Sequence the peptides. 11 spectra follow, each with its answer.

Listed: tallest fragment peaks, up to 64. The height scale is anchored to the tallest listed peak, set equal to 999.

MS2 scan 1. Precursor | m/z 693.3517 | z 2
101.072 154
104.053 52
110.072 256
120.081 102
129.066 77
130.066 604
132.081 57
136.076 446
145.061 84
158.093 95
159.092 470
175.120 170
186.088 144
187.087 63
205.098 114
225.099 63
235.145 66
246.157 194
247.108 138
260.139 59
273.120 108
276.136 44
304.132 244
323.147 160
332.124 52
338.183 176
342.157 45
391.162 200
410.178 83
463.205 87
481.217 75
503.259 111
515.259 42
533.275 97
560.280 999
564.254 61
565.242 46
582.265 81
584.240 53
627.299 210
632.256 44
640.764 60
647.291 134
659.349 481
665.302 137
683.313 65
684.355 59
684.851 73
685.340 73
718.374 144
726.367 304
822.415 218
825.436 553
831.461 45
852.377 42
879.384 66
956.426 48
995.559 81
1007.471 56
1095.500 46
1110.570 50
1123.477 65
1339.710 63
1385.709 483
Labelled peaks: 175.120 = y1; 627.299 = y6; 726.367 = y7; 825.436 = y8; 1110.570 = y11; 205.098 = b2; 276.136 = b3; 391.162 = b4; 158.093 = y1-NH3; 187.087 = b2-H2O; 110.072 = imm. H; 120.081 = imm. F
Ranked matches: {"FGADGIVVSNHGGR": "confident, 99%"}
Elemental formula: C59H92N20O19
Error: +2.9 ppm
Share of listed intensity explained: 22%
From protein: L-lactate dehydrogenase (lldD, A0AAW6NQL8)
Neutral mass: 1384.689 Da

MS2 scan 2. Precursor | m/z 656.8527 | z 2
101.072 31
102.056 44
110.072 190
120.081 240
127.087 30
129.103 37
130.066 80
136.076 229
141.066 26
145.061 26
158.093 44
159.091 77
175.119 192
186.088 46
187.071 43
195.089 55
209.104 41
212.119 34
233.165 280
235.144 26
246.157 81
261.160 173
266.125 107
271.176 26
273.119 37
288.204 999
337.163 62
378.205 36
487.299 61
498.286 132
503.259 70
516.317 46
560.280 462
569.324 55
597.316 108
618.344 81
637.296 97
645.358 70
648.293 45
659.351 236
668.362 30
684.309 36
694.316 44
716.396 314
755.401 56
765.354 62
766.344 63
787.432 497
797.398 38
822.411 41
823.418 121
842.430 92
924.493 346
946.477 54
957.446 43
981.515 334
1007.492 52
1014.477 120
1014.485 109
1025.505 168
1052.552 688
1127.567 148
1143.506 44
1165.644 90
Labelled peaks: 175.119 = y1; 288.204 = y2; 516.317 = y4; 645.358 = y5; 716.396 = y6; 787.432 = y7; 924.493 = y8; 981.515 = y9; 1052.552 = y10; 1165.644 = y11; 261.160 = b2; 597.316 = b6; 797.398 = b8; 1025.505 = b10; 158.093 = y1-NH3; 271.176 = y2-NH3; 1007.492 = b10-H2O; 233.165 = a2; 569.324 = a6; 195.089 = internal GH; 209.104 = internal HA; 266.125 = internal AGH; 337.163 = internal AGHA; 102.056 = imm. E; 110.072 = imm. H; 120.081 = imm. F
Ranked matches: {"FLAGHAAELDLR": "confident, 99%"}
Elemental formula: C59H93N17O17
Error: -2.0 ppm
Share of listed intensity explained: 63%
Neutral mass: 1311.691 Da

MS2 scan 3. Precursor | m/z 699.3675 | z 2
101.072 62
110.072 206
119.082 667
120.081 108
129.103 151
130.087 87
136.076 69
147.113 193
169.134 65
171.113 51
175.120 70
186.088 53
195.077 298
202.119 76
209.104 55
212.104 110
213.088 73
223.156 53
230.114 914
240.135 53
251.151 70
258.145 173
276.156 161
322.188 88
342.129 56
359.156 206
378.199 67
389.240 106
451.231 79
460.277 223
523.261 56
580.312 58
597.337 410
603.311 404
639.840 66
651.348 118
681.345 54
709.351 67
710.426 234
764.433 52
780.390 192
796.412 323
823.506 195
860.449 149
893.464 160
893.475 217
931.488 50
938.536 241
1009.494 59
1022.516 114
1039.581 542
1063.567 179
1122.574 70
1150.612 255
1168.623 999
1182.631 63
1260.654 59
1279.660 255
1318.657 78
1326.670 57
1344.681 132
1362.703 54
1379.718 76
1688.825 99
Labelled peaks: 147.113 = y1; 276.156 = y2; 389.240 = y3; 460.277 = y4; 597.337 = y5; 710.426 = y6; 823.506 = y7; 938.536 = y8; 1039.581 = y9; 1168.623 = y10; 230.114 = b2; 359.156 = b3; 1009.494 = b9; 1122.574 = b10; 129.103 = y1-H2O; 130.087 = y1-NH3; 258.145 = y2-H2O; 580.312 = y5-NH3; 1150.612 = y10-H2O; 1279.660 = y11-NH3; 639.840 = y11-H2O^2; 212.104 = b2-H2O; 213.088 = b2-NH3; 342.129 = b3-NH3; 202.119 = a2; 209.104 = internal HA; 223.156 = internal LH-CO; 251.151 = internal LH; 322.188 = internal LHA; 451.231 = internal HAIE; 101.072 = imm. Q; 110.072 = imm. H
Ranked matches: {"TQETDLLHAIEK": "confident, 99%"}
Elemental formula: C60H100N16O22
Error: +0.5 ppm
Share of listed intensity explained: 61%
Neutral mass: 1396.720 Da

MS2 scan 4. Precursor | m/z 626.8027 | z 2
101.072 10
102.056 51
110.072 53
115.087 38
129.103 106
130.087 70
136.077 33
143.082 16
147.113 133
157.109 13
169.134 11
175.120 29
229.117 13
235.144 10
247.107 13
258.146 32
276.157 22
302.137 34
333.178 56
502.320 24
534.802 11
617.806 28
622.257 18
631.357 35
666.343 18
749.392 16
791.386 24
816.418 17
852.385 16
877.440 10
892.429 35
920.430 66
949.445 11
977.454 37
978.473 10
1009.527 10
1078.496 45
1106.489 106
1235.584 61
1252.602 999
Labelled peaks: 147.113 = y1; 276.157 = y2; 333.178 = y3; 622.257 = y5; 949.445 = y8; 502.320 = b4; 631.357 = b5; 791.386 = b6; 920.430 = b7; 977.454 = b8; 1106.489 = b9; 129.103 = y1-H2O; 130.087 = y1-NH3; 258.146 = y2-H2O; 1078.496 = y9-H2O; 617.806 = precursor-H2O^2; 1252.602 = precursor; 102.056 = imm. E
Ranked matches: {"RFVVEC[+57.0215]EGEK": "confident, 99%"}
Elemental formula: C53H85N15O18S
Error: -0.7 ppm
Share of listed intensity explained: 80%
Neutral mass: 1251.591 Da

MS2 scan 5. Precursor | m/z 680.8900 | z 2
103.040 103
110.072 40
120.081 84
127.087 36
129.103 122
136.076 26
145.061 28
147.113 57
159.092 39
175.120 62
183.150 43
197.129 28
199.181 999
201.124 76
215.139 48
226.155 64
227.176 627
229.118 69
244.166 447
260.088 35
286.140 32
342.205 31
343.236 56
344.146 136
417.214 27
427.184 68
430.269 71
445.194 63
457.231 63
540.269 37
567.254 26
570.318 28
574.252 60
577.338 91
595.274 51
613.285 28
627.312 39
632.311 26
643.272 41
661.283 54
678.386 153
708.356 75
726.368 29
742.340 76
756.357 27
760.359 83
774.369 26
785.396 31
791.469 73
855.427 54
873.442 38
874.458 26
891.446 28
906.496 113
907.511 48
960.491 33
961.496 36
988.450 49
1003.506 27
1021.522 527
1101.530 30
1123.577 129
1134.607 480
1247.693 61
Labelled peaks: 147.113 = y1; 244.166 = y2; 343.236 = y3; 430.269 = y4; 577.338 = y5; 678.386 = y6; 791.469 = y7; 906.496 = y8; 1021.522 = y9; 1134.607 = y10; 1247.693 = y11; 227.176 = b2; 570.318 = b5; 129.103 = y1-H2O; 226.155 = y2-H2O; 1003.506 = y9-H2O; 199.181 = a2; 197.129 = internal VP; 201.124 = internal ID-CO; 215.139 = internal LT; 229.118 = internal ID; 342.205 = internal LID; 344.146 = internal IDD; 445.194 = internal DDLT; 457.231 = internal LIDD; 120.081 = imm. F
Ranked matches: {"LLIDDLTFSVPK": "confident, 99%"}
Elemental formula: C64H105N13O19
Error: +0.4 ppm
Share of listed intensity explained: 73%
Neutral mass: 1359.765 Da

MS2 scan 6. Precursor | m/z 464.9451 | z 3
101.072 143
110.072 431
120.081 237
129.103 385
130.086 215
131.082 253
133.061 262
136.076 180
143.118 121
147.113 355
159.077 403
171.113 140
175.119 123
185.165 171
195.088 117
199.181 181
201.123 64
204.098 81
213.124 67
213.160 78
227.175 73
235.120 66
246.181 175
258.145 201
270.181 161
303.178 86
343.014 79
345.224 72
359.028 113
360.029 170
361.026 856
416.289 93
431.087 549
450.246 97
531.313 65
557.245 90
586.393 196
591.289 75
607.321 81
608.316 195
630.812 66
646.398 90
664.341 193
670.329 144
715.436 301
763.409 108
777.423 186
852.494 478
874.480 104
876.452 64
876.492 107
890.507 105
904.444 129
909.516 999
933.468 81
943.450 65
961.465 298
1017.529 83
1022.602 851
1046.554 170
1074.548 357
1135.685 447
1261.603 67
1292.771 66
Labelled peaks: 147.113 = y1; 246.181 = y2; 416.289 = y4; 586.393 = y6; 715.436 = y7; 852.494 = y8; 909.516 = y9; 1022.602 = y10; 1135.685 = y11; 159.077 = b2; 258.145 = b3; 129.103 = y1-H2O; 130.086 = y1-NH3; 131.082 = a2; 143.118 = internal LG-CO; 171.113 = internal LG; 185.165 = internal VI-CO; 195.088 = internal GH; 199.181 = internal IL-CO; 213.160 = internal VI; 227.175 = internal IL; 270.181 = internal GVI; 110.072 = imm. H
Ranked matches: {"TGVILGHEGIGIVK": "confident, 99%"}
Elemental formula: C63H109N17O18
Error: -0.1 ppm
Share of listed intensity explained: 52%
Neutral mass: 1391.813 Da

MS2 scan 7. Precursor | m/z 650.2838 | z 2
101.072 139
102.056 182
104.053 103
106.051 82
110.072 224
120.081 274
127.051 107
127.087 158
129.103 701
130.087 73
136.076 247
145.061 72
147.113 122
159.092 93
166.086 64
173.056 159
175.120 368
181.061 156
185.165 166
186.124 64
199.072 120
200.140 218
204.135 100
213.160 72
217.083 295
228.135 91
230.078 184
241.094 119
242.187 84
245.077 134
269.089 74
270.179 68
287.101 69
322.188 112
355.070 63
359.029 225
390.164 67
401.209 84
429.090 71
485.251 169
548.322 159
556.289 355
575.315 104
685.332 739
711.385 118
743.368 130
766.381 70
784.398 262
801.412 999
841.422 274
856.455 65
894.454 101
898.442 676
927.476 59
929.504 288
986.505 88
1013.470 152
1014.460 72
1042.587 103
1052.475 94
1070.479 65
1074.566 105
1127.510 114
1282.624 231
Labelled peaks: 175.120 = y1; 322.188 = y2; 485.251 = y3; 556.289 = y4; 685.332 = y5; 784.398 = y6; 841.422 = y7; 898.442 = y8; 1013.470 = y9; 1127.510 = y11; 173.056 = b2; 230.078 = b3; 287.101 = b4; 1052.475 = y10-H2O; 269.089 = b4-H2O; 145.061 = a2; 102.056 = imm. E; 120.081 = imm. F; 136.076 = imm. Y
Ranked matches: {"GDGGDGGVEAYFR": "confident, 99%"}
Elemental formula: C55H78N16O21
Error: +0.2 ppm
Share of listed intensity explained: 40%
From protein: ATP-binding protein (HWQ14_16315, A0A7H8UGQ3)
Neutral mass: 1298.553 Da

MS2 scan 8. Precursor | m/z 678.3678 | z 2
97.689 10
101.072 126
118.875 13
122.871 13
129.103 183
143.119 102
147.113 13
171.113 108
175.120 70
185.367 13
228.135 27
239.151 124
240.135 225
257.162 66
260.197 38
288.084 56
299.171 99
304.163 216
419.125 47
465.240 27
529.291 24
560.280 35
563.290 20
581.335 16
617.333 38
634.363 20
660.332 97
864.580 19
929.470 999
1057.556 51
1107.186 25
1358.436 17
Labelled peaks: 175.120 = y1; 304.163 = y2; 617.333 = y5; 929.470 = y9; 465.240 = y9^2; 1057.556 = y10; 529.291 = y10^2; 171.113 = b2; 299.171 = b3; 581.335 = b6; 143.119 = a2; 228.135 = internal VQ; 257.162 = internal QK; 101.072 = imm. Q
Ranked matches: {"AVQKPGSAVVDER": "confident, 99%"}
Elemental formula: C57H98N18O20
Error: +0.4 ppm
Share of listed intensity explained: 67%
From protein: Beta-galactosidase (lacZ, A0A7H8UJY5)
Neutral mass: 1354.721 Da

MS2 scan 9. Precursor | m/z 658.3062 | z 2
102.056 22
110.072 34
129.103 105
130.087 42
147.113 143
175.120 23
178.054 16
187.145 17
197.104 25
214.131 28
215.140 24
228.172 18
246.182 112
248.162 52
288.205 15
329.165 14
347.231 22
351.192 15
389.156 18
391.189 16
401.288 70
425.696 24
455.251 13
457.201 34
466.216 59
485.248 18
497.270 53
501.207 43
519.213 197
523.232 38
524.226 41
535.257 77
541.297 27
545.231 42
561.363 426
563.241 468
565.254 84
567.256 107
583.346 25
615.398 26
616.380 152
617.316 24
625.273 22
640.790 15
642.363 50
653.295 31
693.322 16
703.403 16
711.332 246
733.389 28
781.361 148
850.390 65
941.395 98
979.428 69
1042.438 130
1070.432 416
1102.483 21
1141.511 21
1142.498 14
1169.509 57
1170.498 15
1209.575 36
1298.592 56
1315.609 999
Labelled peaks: 147.113 = y1; 246.182 = y2; 535.257 = y4; 850.390 = y7; 425.696 = y7^2; 1102.483 = y9; 214.131 = b2; 351.192 = b3; 466.216 = b4; 781.361 = b7; 391.189 = b7^2; 941.395 = b8; 1070.432 = b9; 1169.509 = b10; 129.103 = y1-H2O; 130.087 = y1-NH3; 228.172 = y2-H2O; 197.104 = b2-NH3; 1042.438 = a9; 1141.511 = a10; 1315.609 = precursor; 102.056 = imm. E; 110.072 = imm. H
Ranked matches: {"GRHDVTDC[+57.0215]EVK": "confident, 99%"}
Elemental formula: C52H86N18O20S
Error: -0.6 ppm
Share of listed intensity explained: 50%
Neutral mass: 1314.598 Da

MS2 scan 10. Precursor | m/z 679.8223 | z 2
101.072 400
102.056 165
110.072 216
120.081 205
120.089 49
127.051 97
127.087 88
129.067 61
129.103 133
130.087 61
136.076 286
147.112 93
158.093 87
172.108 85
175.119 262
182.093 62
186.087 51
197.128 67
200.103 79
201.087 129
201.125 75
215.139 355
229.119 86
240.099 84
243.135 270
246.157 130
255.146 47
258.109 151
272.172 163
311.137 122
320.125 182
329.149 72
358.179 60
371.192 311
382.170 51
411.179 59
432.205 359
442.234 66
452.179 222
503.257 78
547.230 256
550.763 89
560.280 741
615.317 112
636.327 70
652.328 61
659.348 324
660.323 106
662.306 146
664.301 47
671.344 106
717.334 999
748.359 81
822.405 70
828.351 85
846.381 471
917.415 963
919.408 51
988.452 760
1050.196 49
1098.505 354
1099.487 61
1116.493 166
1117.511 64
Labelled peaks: 175.119 = y1; 272.172 = y2; 432.205 = y3; 547.230 = y4; 660.323 = y5; 717.334 = y6; 846.381 = y7; 917.415 = y8; 988.452 = y9; 243.135 = b2; 371.192 = b3; 442.234 = b4; 158.093 = y1-NH3; 255.146 = y2-NH3; 1098.505 = y10-H2O; 1099.487 = y10-NH3; 215.139 = a2; 172.108 = internal QA-CO; 200.103 = internal QA; 201.087 = internal AE; 201.125 = internal LD-CO; 229.119 = internal LD; 240.099 = internal EQ-H2O; 258.109 = internal EQ; 311.137 = internal EQA-H2O; 329.149 = internal EQA; 101.072 = imm. Q; 102.056 = imm. E
Ranked matches: {"IEQAAEGLDC[+57.0215]PR": "confident, 99%"}
Elemental formula: C55H91N17O21S
Error: +0.3 ppm
Share of listed intensity explained: 62%
Neutral mass: 1357.630 Da

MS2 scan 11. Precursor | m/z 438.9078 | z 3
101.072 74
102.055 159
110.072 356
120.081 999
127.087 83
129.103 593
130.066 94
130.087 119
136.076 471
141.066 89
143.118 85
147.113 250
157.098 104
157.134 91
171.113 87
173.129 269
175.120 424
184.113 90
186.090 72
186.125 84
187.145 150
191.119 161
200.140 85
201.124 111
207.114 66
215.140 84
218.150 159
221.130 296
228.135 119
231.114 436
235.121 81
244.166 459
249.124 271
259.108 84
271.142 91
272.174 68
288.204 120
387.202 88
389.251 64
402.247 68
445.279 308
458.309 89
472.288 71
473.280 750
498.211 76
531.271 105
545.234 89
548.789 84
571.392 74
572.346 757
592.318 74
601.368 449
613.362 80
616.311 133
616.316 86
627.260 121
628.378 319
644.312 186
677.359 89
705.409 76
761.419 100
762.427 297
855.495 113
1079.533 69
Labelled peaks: 147.113 = y1; 244.166 = y2; 473.280 = y5; 572.346 = y6; 545.234 = b4; 644.312 = b5; 129.103 = y1-H2O; 130.087 = y1-NH3; 228.135 = y5-H2O^2; 616.311 = a5
Ranked matches: {"DKDWVVVGATPK": "confident, 98%"}
Elemental formula: C60H95N15O18
Error: +2.7 ppm
Share of listed intensity explained: 28%
From protein: Multifunctional CCA protein (cca, A0A7H8UCX6)
Neutral mass: 1313.702 Da

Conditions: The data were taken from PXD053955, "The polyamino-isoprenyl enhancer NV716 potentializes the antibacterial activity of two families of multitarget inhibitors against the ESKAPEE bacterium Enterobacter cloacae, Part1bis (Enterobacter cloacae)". The material is from Enterobacter cloacae. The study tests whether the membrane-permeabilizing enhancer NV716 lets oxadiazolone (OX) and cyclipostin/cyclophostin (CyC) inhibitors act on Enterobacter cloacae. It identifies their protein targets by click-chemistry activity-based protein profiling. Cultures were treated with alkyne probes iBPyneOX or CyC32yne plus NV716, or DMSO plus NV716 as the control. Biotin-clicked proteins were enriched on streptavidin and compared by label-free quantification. Proteins were proteolysed with trypsin. The data come from Q Exactive Plus. Peaks come from MaxQuant's processed lists, in which most multiply charged fragments are given as 1+.